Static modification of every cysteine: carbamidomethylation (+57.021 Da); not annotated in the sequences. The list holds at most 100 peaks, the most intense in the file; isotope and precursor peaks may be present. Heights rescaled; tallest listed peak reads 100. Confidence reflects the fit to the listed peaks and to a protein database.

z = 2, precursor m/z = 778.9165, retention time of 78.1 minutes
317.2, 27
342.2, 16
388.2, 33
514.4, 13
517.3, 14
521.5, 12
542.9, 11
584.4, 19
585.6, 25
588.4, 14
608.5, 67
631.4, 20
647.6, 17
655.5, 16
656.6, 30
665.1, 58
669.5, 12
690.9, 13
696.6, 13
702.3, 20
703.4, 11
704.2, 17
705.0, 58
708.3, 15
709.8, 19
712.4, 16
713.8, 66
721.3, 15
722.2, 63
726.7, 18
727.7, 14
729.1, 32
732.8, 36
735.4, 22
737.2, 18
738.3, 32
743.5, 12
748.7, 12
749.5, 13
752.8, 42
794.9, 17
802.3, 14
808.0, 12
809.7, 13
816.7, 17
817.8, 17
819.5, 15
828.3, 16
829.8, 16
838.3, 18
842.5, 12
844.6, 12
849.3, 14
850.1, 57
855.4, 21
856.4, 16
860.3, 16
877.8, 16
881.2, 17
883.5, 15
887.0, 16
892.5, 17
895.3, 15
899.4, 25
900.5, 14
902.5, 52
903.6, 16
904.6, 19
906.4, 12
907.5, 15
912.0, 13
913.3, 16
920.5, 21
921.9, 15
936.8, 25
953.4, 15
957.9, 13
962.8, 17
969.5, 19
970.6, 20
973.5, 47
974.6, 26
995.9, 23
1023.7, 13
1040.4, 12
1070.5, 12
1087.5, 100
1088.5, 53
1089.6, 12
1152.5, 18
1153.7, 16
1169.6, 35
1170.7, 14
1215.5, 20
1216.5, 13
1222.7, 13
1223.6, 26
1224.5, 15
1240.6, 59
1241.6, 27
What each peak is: [(317.2, "y3+"), (342.2, "b3+"), (388.2, "y4+"), (517.3, "y5+"), (584.4, "b5+"), (588.4, "y6+"), (608.5, "y12++"), (655.5, "b6+"), (665.1, "y13++"), (702.3, "y7+"), (703.4, "y7+ isotope"), (855.4, "b8+"), (902.5, "y9+"), (903.6, "y9+ isotope"), (969.5, "b9+"), (973.5, "y10+"), (974.6, "y10+ isotope"), (1070.5, "y11-NH3+"), (1087.5, "y11+"), (1088.5, "y11+ isotope"), (1152.5, "b11-NH3+"), (1169.6, "b11+"), (1170.7, "b11+ isotope"), (1215.5, "y12+"), (1216.5, "y12+ isotope"), (1223.6, "b12-NH3+"), (1224.5, "b12-NH3+ isotope"), (1240.6, "b12+"), (1241.6, "b12+ isotope")]
Assignment: DLLKNAEANAEAKGL
Estimated confidence: almost certain, 99%
Competing matches: -
Modifications: none
Chemical formula: C66H113N19O24
Precursor mass error: -1.4 ppm
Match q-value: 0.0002

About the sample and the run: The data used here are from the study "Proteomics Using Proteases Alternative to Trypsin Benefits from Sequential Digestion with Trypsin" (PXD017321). Source species: Schizosaccharomyces pombe OY26. Sample details: strain: oy26; material: whole cell lysate; extract: in-gel digest with AspN. Enzyme used for proteolysis: Asp-N. Measured on LTQ Orbitrap Elite (CID). Fragment tolerance: 0.5 m/z.